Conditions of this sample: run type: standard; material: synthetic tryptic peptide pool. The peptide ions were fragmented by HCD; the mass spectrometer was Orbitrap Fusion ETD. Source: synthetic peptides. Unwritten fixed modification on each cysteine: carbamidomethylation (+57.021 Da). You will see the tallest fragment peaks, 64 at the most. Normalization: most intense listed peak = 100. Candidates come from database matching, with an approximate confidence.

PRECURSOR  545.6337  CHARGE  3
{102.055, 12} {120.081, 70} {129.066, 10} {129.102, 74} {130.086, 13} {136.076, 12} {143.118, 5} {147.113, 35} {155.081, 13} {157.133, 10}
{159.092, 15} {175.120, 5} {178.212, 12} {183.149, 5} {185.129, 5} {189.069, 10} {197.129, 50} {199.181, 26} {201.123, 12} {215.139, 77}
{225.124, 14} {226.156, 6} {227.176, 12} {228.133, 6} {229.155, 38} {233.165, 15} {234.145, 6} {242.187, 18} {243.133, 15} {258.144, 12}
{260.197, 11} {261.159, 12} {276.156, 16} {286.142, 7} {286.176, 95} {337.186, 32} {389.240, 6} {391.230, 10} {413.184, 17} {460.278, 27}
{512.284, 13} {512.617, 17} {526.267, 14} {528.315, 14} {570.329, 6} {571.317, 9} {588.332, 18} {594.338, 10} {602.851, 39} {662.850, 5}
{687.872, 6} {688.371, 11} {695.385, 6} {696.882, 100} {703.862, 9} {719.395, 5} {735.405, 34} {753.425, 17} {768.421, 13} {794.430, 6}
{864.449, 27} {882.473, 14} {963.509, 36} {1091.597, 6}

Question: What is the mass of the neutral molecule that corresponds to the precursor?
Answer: By the relation M = (m/z − 1.00728) × 3, M is 1633.879 Da.

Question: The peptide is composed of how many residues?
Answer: 14 residues long.

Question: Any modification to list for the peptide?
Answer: No modification to report.

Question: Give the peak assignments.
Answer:
147.113,y1 +K
276.156,y2 +E
389.240,y3 +L
460.278,y4 +A
588.332,y5 +Q
735.405,y6 +F
864.449,y7 +E
963.509,y8 +V
602.851,y10 2+ +LK
696.882,y12 2+ +GM
753.425,y13 2+ +I
243.133,b2 +EI
129.102,y1-H2O
130.086,y1-NH3
258.144,y2-H2O
570.329,y5-H2O
594.338,y10-NH3 2+
687.872,y12-H2O 2+
688.371,y12-NH3 2+
225.124,b2-H2O
413.184,b4-H2O
526.267,b5-H2O
882.473,b8-H2O
102.055,a1
215.139,a2
157.133,AL-CO internal
185.129,AL internal
189.069,GM internal
242.187,LK internal
120.081,imm(F)

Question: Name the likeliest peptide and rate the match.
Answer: EIGMLKVEFQALEK
How sure: 99%

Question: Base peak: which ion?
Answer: m/z 696.882 is identified as y12 2+, representing the last 12 residues (GMLKVEFQALEK), charge 2+.

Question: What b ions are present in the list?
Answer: b2.

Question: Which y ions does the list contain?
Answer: y1, y2, y3, y4, y5, y6, y7, y8, y10, y12 and y13.

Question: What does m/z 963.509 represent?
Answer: m/z 963.509 is due to y8, that is, the last 8 residues (VEFQALEK), charge 1+.